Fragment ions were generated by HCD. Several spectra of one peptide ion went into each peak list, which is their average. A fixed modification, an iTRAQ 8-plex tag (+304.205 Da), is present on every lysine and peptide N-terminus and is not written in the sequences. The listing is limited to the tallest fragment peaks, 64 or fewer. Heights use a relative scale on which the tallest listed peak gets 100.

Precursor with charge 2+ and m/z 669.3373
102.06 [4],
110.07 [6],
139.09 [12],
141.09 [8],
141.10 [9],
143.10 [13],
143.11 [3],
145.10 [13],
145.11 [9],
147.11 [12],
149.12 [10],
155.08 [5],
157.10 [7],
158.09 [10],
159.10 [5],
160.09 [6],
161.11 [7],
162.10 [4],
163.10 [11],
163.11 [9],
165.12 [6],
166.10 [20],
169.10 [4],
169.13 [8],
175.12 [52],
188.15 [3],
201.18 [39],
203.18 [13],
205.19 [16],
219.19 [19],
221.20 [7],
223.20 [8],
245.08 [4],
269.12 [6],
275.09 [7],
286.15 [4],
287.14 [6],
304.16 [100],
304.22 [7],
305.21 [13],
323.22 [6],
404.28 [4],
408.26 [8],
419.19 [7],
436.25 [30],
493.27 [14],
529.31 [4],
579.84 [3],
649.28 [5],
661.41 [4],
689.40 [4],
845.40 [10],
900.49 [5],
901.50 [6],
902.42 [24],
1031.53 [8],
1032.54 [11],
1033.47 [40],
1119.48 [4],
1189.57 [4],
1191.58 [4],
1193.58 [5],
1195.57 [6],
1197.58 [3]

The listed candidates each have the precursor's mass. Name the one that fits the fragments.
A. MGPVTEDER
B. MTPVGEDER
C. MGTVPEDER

Selected: A, MGPVTEDER. Count of matched b and y ions: 9 for A, 5 for B and 7 for C.

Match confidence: 99%
Peak annotations:
immonium E: 102.06
y1-NH3: 158.09
y1: 175.12
y2-H2O: 286.15
y2-NH3: 287.14
y2: 304.16
whole tag: 305.21
a1: 408.26
y3: 419.19
b1: 436.25
b2: 493.27
y5: 649.28
a4: 661.41
b4: 689.40
y7: 845.40
y8: 902.42